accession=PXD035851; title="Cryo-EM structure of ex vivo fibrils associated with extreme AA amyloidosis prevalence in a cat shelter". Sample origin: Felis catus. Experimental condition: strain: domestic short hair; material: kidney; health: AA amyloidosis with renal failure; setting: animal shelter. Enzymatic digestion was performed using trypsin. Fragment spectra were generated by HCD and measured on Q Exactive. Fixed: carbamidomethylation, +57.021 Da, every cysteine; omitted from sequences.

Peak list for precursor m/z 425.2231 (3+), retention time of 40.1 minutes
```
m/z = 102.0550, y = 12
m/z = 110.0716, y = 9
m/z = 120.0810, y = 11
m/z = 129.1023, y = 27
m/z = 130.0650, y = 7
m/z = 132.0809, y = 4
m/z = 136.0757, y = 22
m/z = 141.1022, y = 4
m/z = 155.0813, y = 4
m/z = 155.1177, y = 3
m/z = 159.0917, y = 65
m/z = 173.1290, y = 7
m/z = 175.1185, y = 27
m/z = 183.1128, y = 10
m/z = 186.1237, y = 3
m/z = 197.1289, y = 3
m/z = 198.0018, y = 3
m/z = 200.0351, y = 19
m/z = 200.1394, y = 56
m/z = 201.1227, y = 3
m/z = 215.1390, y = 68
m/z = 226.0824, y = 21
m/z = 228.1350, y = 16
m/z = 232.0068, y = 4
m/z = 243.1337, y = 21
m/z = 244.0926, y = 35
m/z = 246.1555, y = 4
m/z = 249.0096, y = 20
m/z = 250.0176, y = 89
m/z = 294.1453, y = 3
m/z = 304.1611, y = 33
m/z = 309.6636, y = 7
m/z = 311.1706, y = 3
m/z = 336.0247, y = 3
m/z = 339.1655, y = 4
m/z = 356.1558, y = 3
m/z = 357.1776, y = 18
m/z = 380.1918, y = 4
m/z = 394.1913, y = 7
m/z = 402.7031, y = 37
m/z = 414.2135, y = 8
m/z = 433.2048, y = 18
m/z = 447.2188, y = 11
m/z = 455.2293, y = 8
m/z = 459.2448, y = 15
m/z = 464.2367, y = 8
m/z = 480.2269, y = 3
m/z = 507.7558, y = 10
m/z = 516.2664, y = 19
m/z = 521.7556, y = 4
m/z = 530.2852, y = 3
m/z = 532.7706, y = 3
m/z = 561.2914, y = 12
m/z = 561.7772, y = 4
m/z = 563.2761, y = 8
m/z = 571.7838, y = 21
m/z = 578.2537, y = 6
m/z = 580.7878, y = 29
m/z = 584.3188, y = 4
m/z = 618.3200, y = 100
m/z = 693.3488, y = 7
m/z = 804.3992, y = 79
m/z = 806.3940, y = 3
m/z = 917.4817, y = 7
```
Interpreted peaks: {"y1 +R": 175.1185, "y2 +E": 304.1611, "y3 +E": 433.2048, "y5 +GK": 618.3200, "y5^2+": 309.6636, "y6 +W": 804.3992, "y6^2+": 402.7031, "y7 +L": 917.4817, "y7^2+": 459.2448, "y8^2+ +N": 516.2664, "y9^2+ +E": 580.7878, "b2 +LE": 243.1337, "b3 +N": 357.1776, "y6-17^2+": 394.1913, "y8-17^2+": 507.7558, "y9-18^2+": 571.7838, "b3-18": 339.1655, "a2": 215.1390, "int. GK": 186.1237, "int. NL-28": 200.1394, "int. EN-18": 226.0824, "int. NL": 228.1350, "int. EN": 244.0926, "int. NLW": 414.2135, "immonium E": 102.0550, "immonium W": 159.0917}
Putative peptide: LENLWGKEER - 99%
Formula: C56H88N16O18
Theoretical neutral mass: 1272.6463 Da
Mass error: +1.0 ppm
Matched intensity: 68%
Backbone bonds with an ion: 8 of 9
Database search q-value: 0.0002
Organism: Felis catus
Observed mass: 1272.647 Da